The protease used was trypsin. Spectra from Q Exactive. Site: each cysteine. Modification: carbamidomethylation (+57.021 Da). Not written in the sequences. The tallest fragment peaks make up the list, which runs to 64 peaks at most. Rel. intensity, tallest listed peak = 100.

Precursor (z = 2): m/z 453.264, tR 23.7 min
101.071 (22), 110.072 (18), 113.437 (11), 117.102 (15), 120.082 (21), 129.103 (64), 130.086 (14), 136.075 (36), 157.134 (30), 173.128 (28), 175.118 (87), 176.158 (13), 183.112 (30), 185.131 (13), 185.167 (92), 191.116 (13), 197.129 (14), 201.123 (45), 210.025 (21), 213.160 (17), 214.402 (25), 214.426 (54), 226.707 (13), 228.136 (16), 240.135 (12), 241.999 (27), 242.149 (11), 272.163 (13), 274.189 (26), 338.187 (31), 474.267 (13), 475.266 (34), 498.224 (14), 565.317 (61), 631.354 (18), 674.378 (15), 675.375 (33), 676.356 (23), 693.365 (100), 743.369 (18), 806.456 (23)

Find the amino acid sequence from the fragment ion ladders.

Taking the precursor at m/z 453.264 with its charge of 2+, we get a neutral mass of 904.513 Da.

Stepping through the y ions from the C-terminus, beginning from water plus a proton (19.018):
y1 175.118: +156.100 = R
y2 338.187: +163.069 = Y
y4 565.317: +227.130 = a gap, perhaps A + R, or L/I + N, or Q + V
y5 693.365: +128.048 = Q
y6 806.456: +113.091 = L/I
From the end of the y ladder to the whole peptide (MH+): 99.06 = V

So far the sequence reads VLQ(227.130 Da)YR, with masses in place of the unread parts. L stands for leucine or isoleucine, which have the same mass.

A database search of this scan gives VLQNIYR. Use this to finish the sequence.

- NI: calculated 227.127, observed 227.130
Total: 904.513 Da calculated, 904.513 Da from the precursor.

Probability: 0.99
Peak labels:
ion	m/z
y5	693.365
a2	185.167
y1	175.118
y4	565.317
imm. Y	136.075
y2	338.187
y6	806.456
imm. Q	101.071
b2	213.160